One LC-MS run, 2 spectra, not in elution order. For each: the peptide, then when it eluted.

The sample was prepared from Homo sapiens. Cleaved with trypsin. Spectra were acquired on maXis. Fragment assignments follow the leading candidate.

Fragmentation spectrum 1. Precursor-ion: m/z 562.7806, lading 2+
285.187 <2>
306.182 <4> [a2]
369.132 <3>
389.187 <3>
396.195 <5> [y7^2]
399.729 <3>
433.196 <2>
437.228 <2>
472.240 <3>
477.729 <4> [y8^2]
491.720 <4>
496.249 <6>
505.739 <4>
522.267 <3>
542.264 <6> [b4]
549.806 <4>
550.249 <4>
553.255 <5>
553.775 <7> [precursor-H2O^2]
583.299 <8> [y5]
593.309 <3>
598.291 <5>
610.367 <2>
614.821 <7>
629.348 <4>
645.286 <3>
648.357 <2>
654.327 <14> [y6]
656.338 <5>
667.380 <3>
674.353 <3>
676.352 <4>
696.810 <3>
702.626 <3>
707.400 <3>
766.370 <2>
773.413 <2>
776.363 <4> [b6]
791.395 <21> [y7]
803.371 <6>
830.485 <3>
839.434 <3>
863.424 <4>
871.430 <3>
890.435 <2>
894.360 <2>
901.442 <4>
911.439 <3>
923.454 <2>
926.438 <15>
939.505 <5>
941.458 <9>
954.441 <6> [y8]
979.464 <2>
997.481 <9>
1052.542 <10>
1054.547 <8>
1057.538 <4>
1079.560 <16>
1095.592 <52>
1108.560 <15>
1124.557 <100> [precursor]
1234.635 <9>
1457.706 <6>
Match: (cam)-LYHAFSAMK [probable]
tR = 16.1 min

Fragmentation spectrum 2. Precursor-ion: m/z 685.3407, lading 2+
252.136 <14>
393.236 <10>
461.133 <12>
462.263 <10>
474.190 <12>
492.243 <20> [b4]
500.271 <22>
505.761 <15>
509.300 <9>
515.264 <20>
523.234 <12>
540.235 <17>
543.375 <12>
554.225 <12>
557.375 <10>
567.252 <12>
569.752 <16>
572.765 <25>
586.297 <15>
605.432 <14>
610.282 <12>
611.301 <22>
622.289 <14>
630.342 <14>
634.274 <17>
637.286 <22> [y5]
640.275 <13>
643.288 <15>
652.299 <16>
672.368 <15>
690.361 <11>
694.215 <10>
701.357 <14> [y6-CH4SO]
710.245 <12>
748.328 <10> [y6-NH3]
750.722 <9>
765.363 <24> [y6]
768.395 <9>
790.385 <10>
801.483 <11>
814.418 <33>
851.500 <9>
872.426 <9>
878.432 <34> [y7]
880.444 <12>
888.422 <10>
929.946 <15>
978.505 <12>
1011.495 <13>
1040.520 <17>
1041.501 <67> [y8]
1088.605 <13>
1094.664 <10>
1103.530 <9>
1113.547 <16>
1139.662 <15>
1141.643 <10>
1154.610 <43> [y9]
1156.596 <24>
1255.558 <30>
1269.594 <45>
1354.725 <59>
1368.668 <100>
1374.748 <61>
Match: NTLYLQM(ox)N(deam)SLR [probable]
tR = 20.8 min